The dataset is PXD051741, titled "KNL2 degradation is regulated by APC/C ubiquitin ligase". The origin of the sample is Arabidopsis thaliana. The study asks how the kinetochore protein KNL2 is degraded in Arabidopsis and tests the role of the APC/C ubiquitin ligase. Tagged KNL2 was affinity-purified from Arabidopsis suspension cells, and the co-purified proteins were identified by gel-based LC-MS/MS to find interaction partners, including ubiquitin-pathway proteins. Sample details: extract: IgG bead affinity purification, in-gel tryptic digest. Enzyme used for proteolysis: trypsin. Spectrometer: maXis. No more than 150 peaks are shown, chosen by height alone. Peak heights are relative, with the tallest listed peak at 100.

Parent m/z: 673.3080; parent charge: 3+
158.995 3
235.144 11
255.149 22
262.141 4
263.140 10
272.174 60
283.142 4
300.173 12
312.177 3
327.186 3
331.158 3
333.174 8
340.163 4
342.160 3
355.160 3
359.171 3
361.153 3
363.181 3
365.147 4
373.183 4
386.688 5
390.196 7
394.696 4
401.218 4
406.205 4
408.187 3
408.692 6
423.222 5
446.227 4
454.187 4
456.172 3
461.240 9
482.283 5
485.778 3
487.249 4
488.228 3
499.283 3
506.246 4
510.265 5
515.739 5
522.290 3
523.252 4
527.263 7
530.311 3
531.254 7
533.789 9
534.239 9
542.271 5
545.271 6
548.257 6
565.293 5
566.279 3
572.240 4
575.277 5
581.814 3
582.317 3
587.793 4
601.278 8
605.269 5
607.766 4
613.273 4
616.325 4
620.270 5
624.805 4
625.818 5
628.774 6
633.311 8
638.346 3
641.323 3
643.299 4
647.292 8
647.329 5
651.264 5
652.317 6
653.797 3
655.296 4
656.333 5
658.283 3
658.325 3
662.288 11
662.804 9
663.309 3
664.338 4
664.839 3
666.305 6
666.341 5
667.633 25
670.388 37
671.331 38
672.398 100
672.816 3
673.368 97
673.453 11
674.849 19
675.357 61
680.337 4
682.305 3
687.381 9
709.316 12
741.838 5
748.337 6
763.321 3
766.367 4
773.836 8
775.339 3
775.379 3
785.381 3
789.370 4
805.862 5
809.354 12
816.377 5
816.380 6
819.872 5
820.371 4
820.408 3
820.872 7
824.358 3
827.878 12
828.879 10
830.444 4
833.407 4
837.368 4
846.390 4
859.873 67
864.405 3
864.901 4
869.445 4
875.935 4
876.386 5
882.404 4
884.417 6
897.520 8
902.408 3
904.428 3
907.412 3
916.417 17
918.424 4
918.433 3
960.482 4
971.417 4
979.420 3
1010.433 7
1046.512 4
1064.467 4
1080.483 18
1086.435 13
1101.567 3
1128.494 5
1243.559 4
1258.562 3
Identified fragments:
m/z 262.141: y2
m/z 333.174: y3
m/z 390.196: y4
m/z 461.240: y5
m/z 709.316: y7
m/z 355.160: y7²⁺
m/z 824.358: y8
m/z 971.417: y9
m/z 1086.435: y10
m/z 773.836: y14²⁺
m/z 809.354: y15²⁺
m/z 859.873: y16²⁺
m/z 916.417: y17²⁺
m/z 300.173: b2
m/z 401.218: b3
m/z 833.407: b7
m/z 655.296: b11²⁺
m/z 741.838: y14-CH4SO²⁺
m/z 827.878: y16-CH4SO²⁺
m/z 884.417: y17-CH4SO²⁺
m/z 907.412: y17-H2O²⁺
m/z 805.862: b14-H2O²⁺
m/z 272.174: a2
m/z 667.633: parent-NH3³⁺
Potential peptides:
1. WLTASHHVDFDTM(ox)AGADK 0.99
Elemental formula: C88H128N24O29S
Calculated monoisotopic mass: 2016.9000 Da
Bond coverage: 13 of 17
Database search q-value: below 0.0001
Measured neutral mass: 2016.902 Da